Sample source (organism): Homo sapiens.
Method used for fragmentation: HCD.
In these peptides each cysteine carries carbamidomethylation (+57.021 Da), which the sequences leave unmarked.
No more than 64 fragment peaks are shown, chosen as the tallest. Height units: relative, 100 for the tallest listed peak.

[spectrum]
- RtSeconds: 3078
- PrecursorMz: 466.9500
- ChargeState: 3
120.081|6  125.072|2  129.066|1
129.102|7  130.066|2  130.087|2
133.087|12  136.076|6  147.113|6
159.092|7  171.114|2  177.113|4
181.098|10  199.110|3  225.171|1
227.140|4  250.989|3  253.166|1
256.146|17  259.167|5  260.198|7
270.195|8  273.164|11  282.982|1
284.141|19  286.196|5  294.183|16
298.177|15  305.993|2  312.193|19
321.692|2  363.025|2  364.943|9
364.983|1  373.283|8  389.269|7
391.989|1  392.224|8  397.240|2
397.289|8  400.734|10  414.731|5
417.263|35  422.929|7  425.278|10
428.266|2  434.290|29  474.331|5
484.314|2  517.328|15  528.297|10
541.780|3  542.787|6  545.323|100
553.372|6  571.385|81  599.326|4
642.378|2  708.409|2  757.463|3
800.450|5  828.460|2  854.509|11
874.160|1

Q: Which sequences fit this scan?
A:
- RLFQPWPTLLK | 0.99

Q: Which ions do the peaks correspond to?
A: 545.323 -> b4; 571.385 -> y5; 417.263 -> b3; 312.193 -> internal PTL; 284.141 -> internal PW; 256.146 -> internal PW-CO; 294.183 -> internal PTL-H2O; 517.328 -> a4; 273.164 -> b4^2+; 528.297 -> b4-NH3; 181.098 -> internal PT-H2O; 425.278 -> internal PTLL; 373.283 -> y3; 270.195 -> b2; 389.269 -> a3; 260.198 -> y2; 129.102 -> y1-H2O; 159.092 -> W immonium; 553.372 -> y5-H2O; 120.081 -> F immonium; 147.113 -> y1; 474.331 -> y4; 414.731 -> b6^2+; 286.196 -> y5^2+; 199.110 -> internal PT; 757.463 -> y6; 642.378 -> b5; 130.087 -> y1-NH3; 171.114 -> internal PT-CO; 828.460 -> b6; 321.692 -> b5^2+; 708.409 -> internal PWPTLL; 253.166 -> b2-NH3

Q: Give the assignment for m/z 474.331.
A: The identity of the m/z 474.331 peak is y4: the last 4 residues (TLLK), charge 1+.

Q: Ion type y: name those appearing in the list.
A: y1, y2, y3, y4, y5 and y6.